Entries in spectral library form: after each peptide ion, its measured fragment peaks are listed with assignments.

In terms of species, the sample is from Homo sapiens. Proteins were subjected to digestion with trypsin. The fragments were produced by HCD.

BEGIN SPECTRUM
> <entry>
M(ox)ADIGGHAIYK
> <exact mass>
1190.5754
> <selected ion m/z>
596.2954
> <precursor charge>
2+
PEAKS
	[127.0867:12]
	[129.1023:13] (y1-H2O)
	[130.0864:9] (y1-NH3)
	[136.0758:7] (imm. Y)
	[147.1129:18] (y1)
	[155.0815:11] (b2-CH4SO)
	[191.0849:50] (a2)
	[219.0799:72] (b2)
	[270.1087:18] (b3-CH4SO)
	[310.1758:38] (y2)
	[323.1459:14] (internal GGHA)
	[334.1067:60] (b3)
	[419.1956:14] (a4)
	[423.2595:10] (y3)
	[436.2303:27]
	[447.1908:9] (b4)
	[466.2779:16]
	[494.2982:15] (y4)
	[527.7712:10]
	[541.7701:7]
	[549.3156:8]
	[551.2565:12]
	[555.7867:11]
	[564.2961:41] (precursor-CH4SO++)
	[587.7900:8]
	[599.2922:13]
	[631.3544:7] (y5)
	[664.3409:12]
	[688.3798:15] (y6)
	[692.3723:10]
	[705.3309:7] (b8-CH4SO)
	[745.3987:100] (y7)
	[769.3292:13] (b8)
	[818.4151:8] (b9-CH4SO)
	[858.4818:41] (y8)
	[882.4135:16] (b9)
	[973.5107:57] (y9)
	[1044.5481:15] (y10)
	[1045.5305:9]
	[1054.5292:14]
END SPECTRUM
Match probability: 0.99

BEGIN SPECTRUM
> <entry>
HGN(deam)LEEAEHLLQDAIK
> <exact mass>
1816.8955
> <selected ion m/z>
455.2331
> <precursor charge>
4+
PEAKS
	[110.0721:16] (imm. H)
	[129.1030:6] (y1-H2O)
	[130.0506:18]
	[130.0870:7] (y1-NH3)
	[147.1135:18] (y1)
	[195.0896:8] (b2)
	[198.1062:5]
	[241.0829:7]
	[260.1982:6] (y2)
	[267.1097:4] (internal EH)
	[276.6253:4] (b5++)
	[292.1050:10] (b3-H2O)
	[309.1320:5]
	[310.1159:61] (b3)
	[331.2354:11] (y3)
	[338.1469:6] (internal AEH)
	[395.2057:18] (a4)
	[422.2183:5]
	[423.2003:100] (b4)
	[446.2633:14] (y4)
	[449.1791:4]
	[469.2793:17] (y8++)
	[509.7165:4] (b9++)
	[524.2505:3] (a5)
	[524.7978:6] (y9-H2O++)
	[533.8011:7] (y9++)
	[552.2435:30] (b5)
	[557.3034:4]
	[562.2646:6]
	[566.2606:5] (b10++)
	[569.3196:35] (y10++)
	[574.3224:10] (y5)
	[624.8361:32] (y11-H2O++)
	[633.8409:45] (y11++)
	[680.3520:13]
	[681.2853:4] (b6)
	[687.4072:13] (y6)
	[689.3537:10] (y12-H2O++)
	[698.3628:4] (y12++)
	[800.4926:10] (y7)
END SPECTRUM
Match probability: 0.99

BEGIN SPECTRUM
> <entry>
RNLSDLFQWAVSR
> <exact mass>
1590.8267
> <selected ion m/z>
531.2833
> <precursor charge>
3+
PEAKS
	[120.0810:74] (imm. F)
	[130.0656:5]
	[132.0809:4]
	[158.0925:3] (y1-NH3)
	[159.0916:28] (imm. W)
	[165.1023:3]
	[170.0602:3]
	[175.1190:13] (y1)
	[245.1242:8] (y2-NH3)
	[258.1234:5] (internal WA)
	[262.1508:11] (y2)
	[270.1225:3]
	[276.1340:8] (internal FQ)
	[301.1584:5] (y5-NH3++)
	[344.1914:3] (y3-NH3)
	[361.2194:21] (y3)
	[364.6957:12] (y6-H2O++)
	[369.1563:4]
	[384.2350:3] (b3)
	[415.2292:2] (y4-NH3)
	[432.2564:57] (y4)
	[514.3098:4]
	[537.3141:3]
	[569.2697:5] (b5-NH3)
	[573.3366:3]
	[586.2945:100] (b5)
	[601.3087:3] (y5-NH3)
	[618.3358:85] (y5)
	[671.3840:3] (a6)
	[699.3784:92] (b6)
	[728.3846:4] (y6-H2O)
	[729.3683:24] (y6-NH3)
	[746.3937:35] (y6)
	[790.4435:2]
	[818.4509:13] (a7)
	[846.4460:30] (b7)
	[876.4304:2] (y7-NH3)
	[893.4641:5] (y7)
	[946.5128:8] (a8)
	[974.5046:27] (b8)
END SPECTRUM
Match probability: 0.99

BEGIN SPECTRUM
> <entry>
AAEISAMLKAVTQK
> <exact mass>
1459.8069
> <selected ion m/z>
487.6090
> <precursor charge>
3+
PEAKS
	[115.0867:87] (a2)
	[120.0804:9]
	[129.1023:27] (y1-H2O)
	[130.0859:8] (y1-NH3)
	[143.0814:81] (b2)
	[143.1175:5]
	[147.1127:20] (y1)
	[173.0920:12] (internal AE-CO)
	[197.1285:19]
	[201.0871:22] (internal AE)
	[201.1231:9] (internal IS)
	[215.1389:44] (internal EI-CO)
	[239.0888:5]
	[243.1329:11] (internal EI)
	[254.1492:9]
	[258.1443:11] (y2-NH3)
	[272.1240:23] (b3)
	[290.1168:11] (internal SAM)
	[312.1561:12]
	[365.1810:9]
	[376.2180:24] (y3)
	[383.1933:22]
	[402.6307:10]
	[403.1988:11] (internal ISAM)
	[459.7750:20] (y8++)
	[464.9573:28]
	[475.2865:12] (y4)
	[495.2937:24] (y9++)
	[538.8099:100] (y10++)
	[546.3248:37] (y5)
	[549.3054:12]
	[595.3521:70] (y11++)
	[650.8676:39] (y12-H2O++)
	[659.8724:80] (y12++)
	[674.4191:29] (y6)
	[695.3878:29] (y13++)
	[787.5008:38] (y7)
	[918.5449:28] (y8)
	[989.5867:15] (y9)
	[1076.6116:34] (y10)
END SPECTRUM
Match probability: 0.99

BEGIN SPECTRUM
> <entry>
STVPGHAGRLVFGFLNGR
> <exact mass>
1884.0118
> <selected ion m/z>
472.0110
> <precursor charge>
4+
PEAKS
	[143.0816:15]
	[143.1178:12]
	[161.0919:19] (a2)
	[173.1284:20]
	[175.1190:15] (y1)
	[185.1650:26]
	[189.0869:21] (b2)
	[199.1806:39]
	[227.1754:15]
	[240.1341:17]
	[346.1819:25] (y3)
	[386.6413:14]
	[394.7305:12]
	[428.2622:22]
	[459.2684:22] (y4)
	[481.9366:46] (y13+++)
	[482.9526:16]
	[500.9464:14] (y14+++)
	[501.2737:15]
	[520.6507:13]
	[520.9856:16]
	[533.2953:100] (y15+++)
	[558.8484:28]
	[566.3200:12] (y16+++)
	[572.3511:12]
	[575.3287:26]
	[582.3346:16]
	[614.3927:28]
	[618.3539:23] (y11++)
	[653.8734:64] (y12++)
	[663.3542:19] (y6)
	[685.4294:21]
	[703.3879:15]
	[722.4006:17] (y13++)
	[723.9305:88]
	[750.9124:56] (y14++)
	[780.4734:41]
	[799.4372:48] (y15++)
	[799.9398:51] (y15++ iso1)
	[810.4255:22] (y7)
END SPECTRUM
Match probability: 0.99